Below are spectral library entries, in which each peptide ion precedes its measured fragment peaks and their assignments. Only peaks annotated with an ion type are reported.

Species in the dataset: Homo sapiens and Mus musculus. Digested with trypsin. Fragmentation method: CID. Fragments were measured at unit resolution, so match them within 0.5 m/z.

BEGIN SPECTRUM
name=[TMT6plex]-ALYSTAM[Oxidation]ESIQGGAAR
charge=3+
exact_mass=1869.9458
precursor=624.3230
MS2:
mass:246.2 h:9 annotation:y2
mass:317.1 h:7 annotation:y3
mass:374.1 h:15 annotation:y4
mass:431.2 h:55 annotation:y5
mass:432.3 h:9 annotation:y5 M+1
mass:518.4 h:12 annotation:y10 2+
mass:547.9 h:7 annotation:b8-H2O 2+
mass:556.7 h:32 annotation:b8 2+
mass:559.2 h:45 annotation:y6
mass:560.2 h:17 annotation:y6 M+1
mass:591.2 h:22 annotation:b9-H2O 2+
mass:600.2 h:31 annotation:b9 2+
mass:604.6 h:9 annotation:y12 2+
mass:618.3 h:54 annotation:parent-H2O 3+
mass:647.9 h:100 annotation:y13 2+
mass:656.8 h:32 annotation:b10 2+
mass:664.5 h:6 annotation:b4
mass:672.4 h:9 annotation:y7
mass:721.1 h:9 annotation:b11 2+
mass:749.5 h:35 annotation:b12 2+
mass:759.4 h:19 annotation:y8
mass:777.9 h:25 annotation:b13 2+
mass:813.5 h:28 annotation:b14 2+
mass:836.5 h:16 annotation:b6
mass:848.9 h:15 annotation:b15 2+
mass:888.6 h:11 annotation:y9
mass:1181.5 h:9 annotation:b9-H2O
END SPECTRUM
Reliability: very high, 99%

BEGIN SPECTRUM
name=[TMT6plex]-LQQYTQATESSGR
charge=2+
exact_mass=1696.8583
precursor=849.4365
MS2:
mass:406.1 h:40 annotation:y4
mass:471.3 h:61 annotation:b2
mass:472.2 h:17 annotation:b2 M+1
mass:599.3 h:37 annotation:b3
mass:636.1 h:13 annotation:y6
mass:762.4 h:15 annotation:b4
mass:841.2 h:100 annotation:parent-NH3 2+
mass:936.2 h:18 annotation:y9
mass:974.5 h:21 annotation:b6-NH3
mass:991.5 h:28 annotation:b6
mass:1062.5 h:15 annotation:b7
mass:1099.2 h:21 annotation:y10
mass:1338.5 h:27 annotation:y12-NH3
mass:1339.3 h:16 annotation:y12-NH3 M+1
END SPECTRUM
Reliability: very high, 98%

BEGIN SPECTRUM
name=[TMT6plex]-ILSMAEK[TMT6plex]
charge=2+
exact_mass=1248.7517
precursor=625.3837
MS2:
mass:315.1 h:20 annotation:a1
mass:343.1 h:56 annotation:b1
mass:376.2 h:100 annotation:y1
mass:456.2 h:41 annotation:b2
mass:505.3 h:37 annotation:y2
mass:543.2 h:31 annotation:b3
mass:576.2 h:43 annotation:y3
mass:616.1 h:87 annotation:parent-H2O 2+
mass:674.3 h:18 annotation:b4
mass:707.2 h:30 annotation:y4
mass:794.2 h:46 annotation:y5
mass:795.0 h:15 annotation:y5 M+1
mass:907.4 h:86 annotation:y6
END SPECTRUM
Reliability: very high, 99%

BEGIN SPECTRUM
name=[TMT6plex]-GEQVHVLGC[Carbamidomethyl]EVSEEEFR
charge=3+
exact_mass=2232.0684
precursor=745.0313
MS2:
mass:322.0 h:11 annotation:y2
mass:390.7 h:100 annotation:b5 2+
mass:440.3 h:77 annotation:b6 2+
mass:496.6 h:20 annotation:b7 2+
mass:525.1 h:21 annotation:b8 2+
mass:544.2 h:13 annotation:b3
mass:580.1 h:9 annotation:y4
mass:605.2 h:8 annotation:b9 2+
mass:643.3 h:51 annotation:b4
mass:644.5 h:10 annotation:b4 M+1
mass:669.8 h:38 annotation:b10 2+
mass:709.3 h:13 annotation:y5
mass:718.2 h:4 annotation:y12-H2O 2+
mass:719.7 h:20 annotation:b11 2+
mass:727.1 h:9 annotation:y12 2+
mass:780.3 h:17 annotation:b5
mass:781.3 h:5 annotation:b5 M+1
mass:796.3 h:30 annotation:y6
mass:797.1 h:9 annotation:y6 M+1
mass:827.3 h:10 annotation:b13 2+
mass:879.4 h:7 annotation:b6
mass:892.0 h:12 annotation:b14 2+
mass:895.1 h:16 annotation:y7
mass:896.1 h:6 annotation:y7 M+1
mass:956.6 h:20 annotation:b15 2+
mass:1024.2 h:11 annotation:y8
mass:1184.2 h:13 annotation:y9
mass:1185.3 h:5 annotation:y9 M+1
mass:1241.2 h:47 annotation:y10
mass:1242.1 h:18 annotation:y10 M+1
mass:1354.2 h:25 annotation:y11
mass:1355.2 h:16 annotation:y11 M+1
END SPECTRUM
Reliability: very high, 99%